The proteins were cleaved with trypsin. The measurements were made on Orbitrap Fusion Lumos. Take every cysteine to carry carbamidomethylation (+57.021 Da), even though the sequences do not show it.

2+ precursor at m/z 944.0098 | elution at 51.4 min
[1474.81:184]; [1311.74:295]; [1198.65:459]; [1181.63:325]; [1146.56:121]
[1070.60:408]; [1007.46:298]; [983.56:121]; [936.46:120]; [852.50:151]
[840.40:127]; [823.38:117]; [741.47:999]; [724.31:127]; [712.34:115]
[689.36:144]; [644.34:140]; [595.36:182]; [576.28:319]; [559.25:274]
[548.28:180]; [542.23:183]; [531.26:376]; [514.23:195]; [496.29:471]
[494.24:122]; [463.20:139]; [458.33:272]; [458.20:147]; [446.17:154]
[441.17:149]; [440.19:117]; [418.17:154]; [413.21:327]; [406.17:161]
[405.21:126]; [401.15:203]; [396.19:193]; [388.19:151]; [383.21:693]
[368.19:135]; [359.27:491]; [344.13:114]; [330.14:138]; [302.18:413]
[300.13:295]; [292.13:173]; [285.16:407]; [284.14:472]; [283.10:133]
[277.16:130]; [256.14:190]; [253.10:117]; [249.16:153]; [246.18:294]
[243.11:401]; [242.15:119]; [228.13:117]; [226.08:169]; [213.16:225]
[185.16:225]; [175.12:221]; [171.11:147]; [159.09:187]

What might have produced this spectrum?
#1 LGNQYIQSNQPWVLVK | very high

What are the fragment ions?
159.09 [imm. W], 171.11 [b2], 185.16 [VL-CO internal], 213.16 [VL internal], 242.15 [IQ internal], 243.11 [NQ internal], 246.18 [y2], 249.16 [YI-CO internal], 256.14 [PW-CO internal], 277.16 [YI internal], 284.14 [PW internal], 285.16 [b3], 292.13 [QY internal], 300.13 [GNQ internal], 330.14 [QSN internal], 359.27 [y3], 383.21 [PWV internal], 396.19 [b4-NH3], 405.21 [QYI internal], 406.17 [NQY internal], 413.21 [b4], 458.20 [QSNQ internal], 458.33 [y4], 463.20 [GNQY internal], 496.29 [PWVL internal], 548.28 [a5], 559.25 [b5-NH3], 576.28 [b5], 595.36 [PWVLV internal], 689.36 [b6], 741.47 [y6], 852.50 [y7-NH3], 983.56 [y8], 1070.60 [y9], 1146.56 [b10], 1181.63 [y10-NH3], 1198.65 [y10], 1311.74 [y11], 1474.81 [y12]

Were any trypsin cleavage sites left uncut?
There are none.

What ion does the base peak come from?
m/z 741.47: y6, the last 6 residues (PWVLVK), charge 1+.